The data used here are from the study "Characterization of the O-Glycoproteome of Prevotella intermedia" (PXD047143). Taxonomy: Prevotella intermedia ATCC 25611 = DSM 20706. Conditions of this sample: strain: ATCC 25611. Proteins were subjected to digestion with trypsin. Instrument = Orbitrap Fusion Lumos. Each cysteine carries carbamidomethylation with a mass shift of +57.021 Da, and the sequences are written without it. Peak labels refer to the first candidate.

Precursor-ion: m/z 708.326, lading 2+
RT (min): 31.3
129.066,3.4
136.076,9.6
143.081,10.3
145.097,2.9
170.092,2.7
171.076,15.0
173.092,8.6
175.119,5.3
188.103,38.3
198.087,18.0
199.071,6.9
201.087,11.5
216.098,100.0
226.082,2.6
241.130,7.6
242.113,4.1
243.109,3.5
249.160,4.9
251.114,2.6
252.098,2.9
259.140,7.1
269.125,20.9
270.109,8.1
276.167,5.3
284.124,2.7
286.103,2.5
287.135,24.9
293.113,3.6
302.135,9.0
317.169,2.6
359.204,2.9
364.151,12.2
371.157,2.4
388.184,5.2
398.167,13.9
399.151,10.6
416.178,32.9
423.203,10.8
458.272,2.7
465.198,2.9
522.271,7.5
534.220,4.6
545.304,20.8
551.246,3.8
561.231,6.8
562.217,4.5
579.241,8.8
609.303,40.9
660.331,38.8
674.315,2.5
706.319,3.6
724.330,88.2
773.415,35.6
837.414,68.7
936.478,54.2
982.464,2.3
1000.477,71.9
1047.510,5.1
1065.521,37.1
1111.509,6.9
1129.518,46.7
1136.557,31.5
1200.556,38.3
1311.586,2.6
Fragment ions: 175.12 [y1 +R], 276.17 [y2 +T], 423.20 [y3 +M[+15.9949]], 522.27 [y4 +V], 609.30 [y5 +S], 724.33 [y6 +D], 837.41 [y7 +I], 1000.48 [y8 +Y], 1129.52 [y9 +E], 1200.56 [y10 +A], 216.10 [b2 +NT], 287.14 [b3 +A], 416.18 [b4 +E], 579.24 [b5 +Y], 359.20 [y3-64], 458.27 [y4-64], 545.30 [y5-64], 660.33 [y6-64], 706.32 [y6-18], 773.42 [y7-64], 936.48 [y8-64], 982.46 [y8-18], 1065.52 [y9-64], 1111.51 [y9-18], 1136.56 [y10-64], 198.09 [b2-18], 199.07 [b2-17], 269.13 [b3-18], 270.11 [b3-17], 398.17 [b4-18], 399.15 [b4-17], 561.23 [b5-18], 562.22 [b5-17], 674.32 [b6-18], 188.10 [a2], 259.14 [a3], 388.18 [a4], 551.25 [a5], 145.10 [int. TA-28], 173.09 [int. TA], 201.09 [int. AE], 284.12 [int. TAE-18], 293.11 [int. EY], 302.14 [int. TAE], 364.15 [int. AEY], 465.20 [int. TAEY], 136.08 [Y immonium]
Assignment: NTAEYIDSVM[+15.9949]TR [0.99]
Calculated monoisotopic mass: 1414.6398 Da
Backbone bonds with an ion: 10 of 11
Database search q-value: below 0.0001
Neutral mass: 1414.637 Da